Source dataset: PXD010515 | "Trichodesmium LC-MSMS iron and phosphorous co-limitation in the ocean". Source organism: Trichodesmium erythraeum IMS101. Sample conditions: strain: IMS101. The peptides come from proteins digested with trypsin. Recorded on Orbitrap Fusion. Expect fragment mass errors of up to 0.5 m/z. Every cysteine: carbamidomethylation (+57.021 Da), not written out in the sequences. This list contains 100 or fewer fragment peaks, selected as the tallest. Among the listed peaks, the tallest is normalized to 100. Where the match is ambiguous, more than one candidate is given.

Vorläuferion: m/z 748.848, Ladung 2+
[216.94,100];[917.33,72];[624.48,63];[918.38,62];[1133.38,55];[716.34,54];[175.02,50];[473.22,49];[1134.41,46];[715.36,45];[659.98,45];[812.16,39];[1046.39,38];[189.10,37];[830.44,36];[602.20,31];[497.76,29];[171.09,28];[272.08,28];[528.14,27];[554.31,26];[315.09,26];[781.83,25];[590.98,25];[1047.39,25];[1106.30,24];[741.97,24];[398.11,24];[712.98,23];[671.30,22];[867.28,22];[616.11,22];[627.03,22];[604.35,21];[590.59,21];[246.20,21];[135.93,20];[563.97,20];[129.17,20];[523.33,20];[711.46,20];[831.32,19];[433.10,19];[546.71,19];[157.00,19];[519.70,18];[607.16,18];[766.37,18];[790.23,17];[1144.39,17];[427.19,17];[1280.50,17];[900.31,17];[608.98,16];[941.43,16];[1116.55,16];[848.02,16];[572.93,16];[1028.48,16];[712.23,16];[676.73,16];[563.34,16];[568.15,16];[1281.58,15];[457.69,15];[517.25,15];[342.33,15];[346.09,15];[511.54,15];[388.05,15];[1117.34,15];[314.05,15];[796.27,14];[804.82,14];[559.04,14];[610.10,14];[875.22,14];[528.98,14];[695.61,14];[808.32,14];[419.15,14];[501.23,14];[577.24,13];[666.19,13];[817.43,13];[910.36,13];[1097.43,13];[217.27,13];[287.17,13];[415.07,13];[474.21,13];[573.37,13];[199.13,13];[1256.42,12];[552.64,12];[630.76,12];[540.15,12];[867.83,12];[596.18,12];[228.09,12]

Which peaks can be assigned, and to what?
- 175.02: y1
- 473.22: y4
- 602.20: y5
- 715.36: y6
- 830.44: y7
- 917.33: y8
- 1046.39: y9
- 1133.38: y10
- 1280.50: y11
- 216.94: b2
- 157.00: y1-H2O
- 900.31: y8-NH3
- 346.09: b3-H2O
- 433.10: b4-H2O
- 189.10: a2
- 474.21: y4 isotope
- 831.32: y7 isotope
- 1047.39: y9 isotope
- 1134.41: y10 isotope
- 1281.58: y11 isotope

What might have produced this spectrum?
#1 SEFSESDLEQVAR 99%

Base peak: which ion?
You are looking at b2 at m/z 216.94, which corresponds to the first 2 residues (SE), charge 1+.

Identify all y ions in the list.
y1, y4, y5, y6, y7, y8, y9, y10 and y11.

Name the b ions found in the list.
b2.

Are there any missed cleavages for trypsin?
No, none.